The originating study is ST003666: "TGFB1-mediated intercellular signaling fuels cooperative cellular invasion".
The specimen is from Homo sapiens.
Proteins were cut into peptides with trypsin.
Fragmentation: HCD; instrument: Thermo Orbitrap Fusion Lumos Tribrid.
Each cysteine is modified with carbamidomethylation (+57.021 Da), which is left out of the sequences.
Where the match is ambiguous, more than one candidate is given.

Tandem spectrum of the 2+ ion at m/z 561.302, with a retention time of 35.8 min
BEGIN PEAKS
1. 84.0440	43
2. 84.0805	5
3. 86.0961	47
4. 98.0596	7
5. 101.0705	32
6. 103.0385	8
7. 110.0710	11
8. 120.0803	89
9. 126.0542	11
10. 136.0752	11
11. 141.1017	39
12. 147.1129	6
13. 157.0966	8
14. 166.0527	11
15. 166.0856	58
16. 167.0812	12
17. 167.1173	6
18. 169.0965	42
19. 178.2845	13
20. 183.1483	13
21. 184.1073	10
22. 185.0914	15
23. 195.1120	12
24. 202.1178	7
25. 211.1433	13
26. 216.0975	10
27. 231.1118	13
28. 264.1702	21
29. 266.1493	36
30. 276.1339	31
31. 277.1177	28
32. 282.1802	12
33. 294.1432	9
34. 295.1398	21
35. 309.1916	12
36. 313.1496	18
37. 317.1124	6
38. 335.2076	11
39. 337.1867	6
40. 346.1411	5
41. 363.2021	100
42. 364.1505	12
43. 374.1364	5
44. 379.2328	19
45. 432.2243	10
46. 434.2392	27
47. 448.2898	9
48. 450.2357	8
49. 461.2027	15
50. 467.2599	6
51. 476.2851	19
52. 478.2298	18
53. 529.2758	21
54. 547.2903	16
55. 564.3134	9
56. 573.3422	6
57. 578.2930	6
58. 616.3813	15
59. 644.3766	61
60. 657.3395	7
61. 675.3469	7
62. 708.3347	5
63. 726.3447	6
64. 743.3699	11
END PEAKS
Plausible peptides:
1. APLPPPAPSQF (prob. 99%)
Monoisotopic mass: 1120.5917 Da; Species: Homo sapiens; Neutral mass: 1120.589 Da; Residues the ladder does not order: A1-P2, P8-S9
Assigned peaks: 363.2021 is int(PPPA), 120.0803 is immonium F, 644.3766 is b7, 166.0856 is y1, 86.0961 is immonium L/I, 84.0440 is immonium Q-NH3, 169.0965 is b2, 141.1017 is a2, 266.1493 is int(PPA), 101.0705 is immonium Q, 276.1339 is y2-H2O, 277.1177 is y2-NH3, 295.1398 is int(PSQ-H2O), 264.1702 is b3-H2O, 476.2851 is b5, 379.2328 is b4, 313.1496 is int(PSQ), 478.2298 is y4, 185.0914 is int(PS), 616.3813 is a7, 461.2027 is y4-NH3, 183.1483 is int(PL-CO), 211.1433 is int(PL), 282.1802 is b3, 364.1505 is y3-NH3, 195.1120 is int(PP), 167.0812 is int(PS-H2O), 743.3699 is y7, 216.0975 is int(SQ), 294.1432 is y2, 448.2898 is a5, 450.2357 is int(PPAPS), 157.0966 is int(PS-CO), 573.3422 is b6, 578.2930 is int(PPAPSQ), 167.1173 is int(PP-CO), 726.3447 is y7-NH3